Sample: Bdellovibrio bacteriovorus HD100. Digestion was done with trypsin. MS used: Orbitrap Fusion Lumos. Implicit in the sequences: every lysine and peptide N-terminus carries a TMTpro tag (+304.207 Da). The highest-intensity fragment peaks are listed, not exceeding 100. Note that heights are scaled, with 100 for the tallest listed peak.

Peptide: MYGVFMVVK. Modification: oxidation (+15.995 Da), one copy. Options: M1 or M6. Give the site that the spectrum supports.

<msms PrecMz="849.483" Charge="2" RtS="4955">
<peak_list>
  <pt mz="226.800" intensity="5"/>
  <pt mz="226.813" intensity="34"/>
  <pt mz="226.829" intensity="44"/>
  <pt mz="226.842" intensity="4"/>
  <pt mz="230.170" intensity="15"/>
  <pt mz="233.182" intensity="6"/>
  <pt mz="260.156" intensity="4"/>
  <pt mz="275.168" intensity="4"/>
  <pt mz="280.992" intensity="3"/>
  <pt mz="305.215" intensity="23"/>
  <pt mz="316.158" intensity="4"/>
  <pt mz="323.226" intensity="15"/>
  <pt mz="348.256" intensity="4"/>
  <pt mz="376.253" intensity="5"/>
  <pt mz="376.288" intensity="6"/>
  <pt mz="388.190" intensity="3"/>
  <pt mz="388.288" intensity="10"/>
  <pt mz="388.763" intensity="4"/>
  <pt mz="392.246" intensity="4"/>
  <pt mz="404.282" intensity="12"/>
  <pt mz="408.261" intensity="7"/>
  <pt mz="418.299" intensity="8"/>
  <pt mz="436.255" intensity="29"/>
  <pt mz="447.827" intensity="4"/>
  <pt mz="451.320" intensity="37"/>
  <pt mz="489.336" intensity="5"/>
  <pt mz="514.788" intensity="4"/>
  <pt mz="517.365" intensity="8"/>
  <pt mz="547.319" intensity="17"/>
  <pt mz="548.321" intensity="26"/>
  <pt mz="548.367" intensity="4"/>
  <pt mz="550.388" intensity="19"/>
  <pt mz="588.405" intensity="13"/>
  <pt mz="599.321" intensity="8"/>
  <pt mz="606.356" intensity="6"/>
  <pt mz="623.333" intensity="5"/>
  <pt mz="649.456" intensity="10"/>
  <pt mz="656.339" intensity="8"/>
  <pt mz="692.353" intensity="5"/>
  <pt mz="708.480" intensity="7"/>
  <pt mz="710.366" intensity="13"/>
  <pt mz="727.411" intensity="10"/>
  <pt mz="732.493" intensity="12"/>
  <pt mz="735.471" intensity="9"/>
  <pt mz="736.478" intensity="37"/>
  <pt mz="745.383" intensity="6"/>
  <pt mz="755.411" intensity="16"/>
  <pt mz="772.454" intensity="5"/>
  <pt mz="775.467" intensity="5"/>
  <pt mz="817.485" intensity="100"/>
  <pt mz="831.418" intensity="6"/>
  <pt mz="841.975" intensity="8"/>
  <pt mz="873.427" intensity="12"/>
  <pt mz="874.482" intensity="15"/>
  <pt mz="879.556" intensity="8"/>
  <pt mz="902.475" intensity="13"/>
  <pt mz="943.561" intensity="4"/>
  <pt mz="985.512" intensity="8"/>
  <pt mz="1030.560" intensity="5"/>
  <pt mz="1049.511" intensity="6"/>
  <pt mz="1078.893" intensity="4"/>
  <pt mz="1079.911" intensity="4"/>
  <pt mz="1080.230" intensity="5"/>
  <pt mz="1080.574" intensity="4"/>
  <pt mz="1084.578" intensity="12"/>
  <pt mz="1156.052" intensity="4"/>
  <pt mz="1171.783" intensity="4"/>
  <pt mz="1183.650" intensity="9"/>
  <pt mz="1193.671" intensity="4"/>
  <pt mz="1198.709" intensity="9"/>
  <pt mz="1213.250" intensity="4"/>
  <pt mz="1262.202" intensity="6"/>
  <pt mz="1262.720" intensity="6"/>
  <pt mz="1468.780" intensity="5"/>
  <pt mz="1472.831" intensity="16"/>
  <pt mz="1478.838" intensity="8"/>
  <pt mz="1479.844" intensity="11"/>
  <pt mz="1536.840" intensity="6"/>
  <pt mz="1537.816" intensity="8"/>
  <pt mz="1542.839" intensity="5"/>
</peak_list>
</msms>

The modification resides on M6; written in full, MYGVFM(ox)VVK. Agreement with b1 at 436.255, b4 at 755.411 and b5 at 902.475 is found for M6 but not for M1.

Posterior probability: 0.99
Peak assignments: 451.32 y1, 550.39 y2, 649.46 y3, 943.56 y5, 1262.72 y8, 436.26 b1, 599.32 b2, 656.34 b3, 755.41 b4, 902.48 b5, 1049.51 b6, 732.49 y4-CH4SO, 1198.71 y8-CH4SO, 985.51 b6-CH4SO, 1084.58 b7-CH4SO, 1183.65 b8-CH4SO, 408.26 a1, 727.41 a4, 874.48 a5, 817.49 prec-CH4SO++, 305.22 whole tag